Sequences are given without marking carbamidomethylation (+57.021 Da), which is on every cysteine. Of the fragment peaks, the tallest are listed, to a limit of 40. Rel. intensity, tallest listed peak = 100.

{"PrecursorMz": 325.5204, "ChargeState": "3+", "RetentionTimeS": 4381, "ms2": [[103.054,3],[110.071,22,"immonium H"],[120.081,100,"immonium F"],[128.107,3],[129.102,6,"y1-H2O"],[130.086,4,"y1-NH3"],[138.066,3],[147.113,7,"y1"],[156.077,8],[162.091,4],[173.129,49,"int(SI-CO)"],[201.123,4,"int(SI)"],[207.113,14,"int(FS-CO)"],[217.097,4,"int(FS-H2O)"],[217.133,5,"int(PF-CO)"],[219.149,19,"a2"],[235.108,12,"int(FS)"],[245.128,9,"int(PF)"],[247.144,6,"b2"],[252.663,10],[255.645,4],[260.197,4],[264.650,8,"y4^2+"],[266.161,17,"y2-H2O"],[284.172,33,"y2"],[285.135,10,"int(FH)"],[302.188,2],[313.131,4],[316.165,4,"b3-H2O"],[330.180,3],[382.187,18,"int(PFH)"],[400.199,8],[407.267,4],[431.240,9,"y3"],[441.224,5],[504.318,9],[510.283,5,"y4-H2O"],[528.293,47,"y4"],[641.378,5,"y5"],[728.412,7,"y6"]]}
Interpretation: VFSIPFHK
Estimated confidence: very strong
Calculated monoisotopic mass: 973.5385 Da | Error: +0.9 ppm | Bonds covered: 6 of 7 | Species: Homo sapiens | Measured neutral mass: 973.539 Da | Order taken from the database: V1-F2

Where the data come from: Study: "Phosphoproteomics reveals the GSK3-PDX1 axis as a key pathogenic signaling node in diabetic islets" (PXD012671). Organisms in this study: Homo sapiens and Mus musculus. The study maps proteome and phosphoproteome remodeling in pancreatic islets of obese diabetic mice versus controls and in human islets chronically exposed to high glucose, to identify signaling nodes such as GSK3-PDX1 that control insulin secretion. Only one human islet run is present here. Recorded for this sample: material: pancreatic islets. Digestion: trypsin. For these measurements the instrument was Q Exactive and fragmentation was done by HCD.